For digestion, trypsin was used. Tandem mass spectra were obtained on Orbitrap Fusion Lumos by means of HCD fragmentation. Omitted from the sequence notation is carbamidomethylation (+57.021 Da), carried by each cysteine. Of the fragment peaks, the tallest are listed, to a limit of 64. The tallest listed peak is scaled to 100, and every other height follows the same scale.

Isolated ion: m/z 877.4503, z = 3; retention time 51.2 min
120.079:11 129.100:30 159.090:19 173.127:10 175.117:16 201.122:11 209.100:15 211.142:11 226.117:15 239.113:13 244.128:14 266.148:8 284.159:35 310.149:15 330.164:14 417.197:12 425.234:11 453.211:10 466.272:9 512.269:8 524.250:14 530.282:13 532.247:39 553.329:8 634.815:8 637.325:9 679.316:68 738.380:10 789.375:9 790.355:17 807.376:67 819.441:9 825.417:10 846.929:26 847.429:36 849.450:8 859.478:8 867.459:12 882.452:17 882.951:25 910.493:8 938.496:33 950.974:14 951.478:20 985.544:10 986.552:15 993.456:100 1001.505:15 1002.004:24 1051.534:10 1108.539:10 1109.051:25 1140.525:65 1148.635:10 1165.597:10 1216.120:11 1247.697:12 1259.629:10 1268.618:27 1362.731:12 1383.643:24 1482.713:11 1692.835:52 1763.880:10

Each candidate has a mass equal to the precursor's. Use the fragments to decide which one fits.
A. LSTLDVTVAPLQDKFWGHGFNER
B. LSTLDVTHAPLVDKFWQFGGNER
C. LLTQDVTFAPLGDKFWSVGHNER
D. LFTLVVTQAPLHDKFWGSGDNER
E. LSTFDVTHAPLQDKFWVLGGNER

B; LSTLDVTHAPLVDKFWQFGGNER.

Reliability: 0.99
Interpreted peaks: imm(F) (120.08), imm(W) (159.09), a2+ (173.13), y1+ (175.12), b2+ (201.12), internal-PL (211.14), internal-TH (239.11), internal-DK (244.13), b3-H2O+ (284.16), internal-THA (310.15), internal-TLD (330.16), internal-STLD (417.20), b8-H2O++ (425.23), internal-DVTH (453.21), b5-H2O+ (512.27), b5+ (530.28), y5+ (532.25), y10++ (634.82), y6+ (679.32), y7-H2O+ (789.38), y7-NH3+ (790.36), y7+ (807.38), b15++ (819.44), y14++ (846.93), y14++ isotope (847.43), b8-H2O+ (849.45), b8+ (867.46), y15++ (882.45), y15++ isotope (882.95), b9+ (938.50), y16++ (950.97), y16++ isotope (951.48), y8+ (993.46), y17++ (1001.51), y17++ isotope (1002.00), y19++ (1108.54), y9+ (1140.53), b11+ (1148.64), b12+ (1247.70), y10+ (1268.62), b13+ (1362.73), y11+ (1383.64), y12+ (1482.71), y14+ (1692.84), y15+ (1763.88)